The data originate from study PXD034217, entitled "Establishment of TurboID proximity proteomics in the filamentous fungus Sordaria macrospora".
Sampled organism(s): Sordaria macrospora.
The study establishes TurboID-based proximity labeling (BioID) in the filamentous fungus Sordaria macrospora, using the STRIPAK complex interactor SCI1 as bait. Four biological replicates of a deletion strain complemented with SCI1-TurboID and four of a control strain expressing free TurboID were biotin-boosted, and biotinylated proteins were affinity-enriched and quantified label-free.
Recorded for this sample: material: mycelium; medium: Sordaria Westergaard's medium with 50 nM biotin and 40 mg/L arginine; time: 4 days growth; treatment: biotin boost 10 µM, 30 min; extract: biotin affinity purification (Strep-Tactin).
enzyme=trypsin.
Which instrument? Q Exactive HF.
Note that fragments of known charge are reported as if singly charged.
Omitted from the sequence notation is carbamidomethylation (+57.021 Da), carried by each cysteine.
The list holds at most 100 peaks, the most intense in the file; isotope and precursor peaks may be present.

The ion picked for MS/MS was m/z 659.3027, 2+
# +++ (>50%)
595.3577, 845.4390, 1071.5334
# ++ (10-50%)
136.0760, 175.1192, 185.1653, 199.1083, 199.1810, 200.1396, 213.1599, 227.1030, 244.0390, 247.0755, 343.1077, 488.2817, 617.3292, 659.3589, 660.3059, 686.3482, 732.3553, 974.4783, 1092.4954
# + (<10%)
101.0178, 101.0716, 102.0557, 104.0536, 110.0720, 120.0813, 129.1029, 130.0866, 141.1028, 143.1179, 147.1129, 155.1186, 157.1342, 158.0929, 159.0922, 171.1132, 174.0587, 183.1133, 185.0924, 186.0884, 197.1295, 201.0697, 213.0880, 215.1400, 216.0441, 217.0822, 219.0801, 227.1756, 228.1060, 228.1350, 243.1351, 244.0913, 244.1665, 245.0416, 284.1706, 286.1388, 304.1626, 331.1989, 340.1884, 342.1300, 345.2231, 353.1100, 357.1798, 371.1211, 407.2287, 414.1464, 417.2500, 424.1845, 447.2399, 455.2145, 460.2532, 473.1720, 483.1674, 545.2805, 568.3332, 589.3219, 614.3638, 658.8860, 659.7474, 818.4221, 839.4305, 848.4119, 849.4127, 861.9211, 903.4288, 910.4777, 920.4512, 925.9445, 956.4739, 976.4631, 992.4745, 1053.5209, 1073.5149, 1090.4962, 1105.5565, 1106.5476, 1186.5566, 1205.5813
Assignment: MDPELDEAIER [high, 99%]
Modifications: none
Calculated mass: 1316.5918 Da
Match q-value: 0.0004
Observed mass: 1316.591 Da
Residues the ladder does not order: none
Matched peaks: 102.0557 imm E; 104.0536 imm M; 158.0929 y1-NH3; 175.1192 y1; 219.0801 a2; 247.0755 b2; 304.1626 y2; 340.1884 internal PEL; 342.1300 internal DPE; 417.2500 y3; 455.2145 internal DPEL; 473.1720 b4; 488.2817 y4; 617.3292 y5; 732.3553 y6; 845.4390 y7; 956.4739 y8-H2O; 974.4783 y8; 1053.5209 y9-H2O; 1071.5334 y9; 1186.5566 y10